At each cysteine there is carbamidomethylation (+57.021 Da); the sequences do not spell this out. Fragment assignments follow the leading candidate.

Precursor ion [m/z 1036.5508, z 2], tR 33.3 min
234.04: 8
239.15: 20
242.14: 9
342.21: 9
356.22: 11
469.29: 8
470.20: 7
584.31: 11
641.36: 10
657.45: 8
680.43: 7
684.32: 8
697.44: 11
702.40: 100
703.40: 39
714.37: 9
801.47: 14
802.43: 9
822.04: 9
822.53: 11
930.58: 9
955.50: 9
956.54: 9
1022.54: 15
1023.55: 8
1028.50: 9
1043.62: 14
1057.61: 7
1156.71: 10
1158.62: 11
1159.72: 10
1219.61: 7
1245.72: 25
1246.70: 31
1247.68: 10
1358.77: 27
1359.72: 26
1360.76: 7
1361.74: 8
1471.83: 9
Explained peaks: 234.04 is y2 +SK, 702.40 is y6, 801.47 is y7 +V, 1057.61 is y9 +QQ, 1158.62 is y10 +T, 1245.72 is y11 +S, 1358.77 is y12 +L, 1471.83 is y13 +L, 714.37 is b7, 684.32 is y6-H2O, 242.14 is b3-H2O, 356.22 is b4-NH3, 469.29 is b5-H2O, 584.31 is b6-NH3, 697.44 is b7-NH3, 703.40 is y6+i, 802.43 is y7+i, 1159.72 is y10+i, 1359.72 is y12+i
Potential peptides:
  ASTINNLLSTQQVPEELSK - 90%
Formula: C88H150N24O33
Mass error: +3.5 ppm
Explained intensity: 61%
Cleavages seen: 8 of 18
Source protein: Pyridoxal-5'-phosphate-dependent protein beta subunit (Nmar_1517, A9A4V9)
Location: 436-454
Taxon: Nitrosopumilus maritimus
Residues whose order the peaks leave open: A1-N6, P14-L17, S18-K19

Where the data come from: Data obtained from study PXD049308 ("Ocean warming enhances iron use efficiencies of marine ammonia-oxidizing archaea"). The sample analysed here came from Nitrosopumilus maritimus SCM1. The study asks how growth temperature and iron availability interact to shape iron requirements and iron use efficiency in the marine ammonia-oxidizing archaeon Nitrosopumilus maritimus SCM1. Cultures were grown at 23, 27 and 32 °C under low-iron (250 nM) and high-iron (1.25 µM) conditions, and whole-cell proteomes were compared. Mid-exponential cells; proteins extracted by modified bead-beating method, trypsin digested; LC-MS/MS on Dionex nanoLC coupled to Thermo Orbitrap Fusion. The sample: strain: SCM1; material: whole cells; medium: trace metal clean medium with 1 mM ammonia. The proteins were cleaved with trypsin. Source instrument: Orbitrap Fusion. MS2 resolution: low (0.5 m/z tolerance).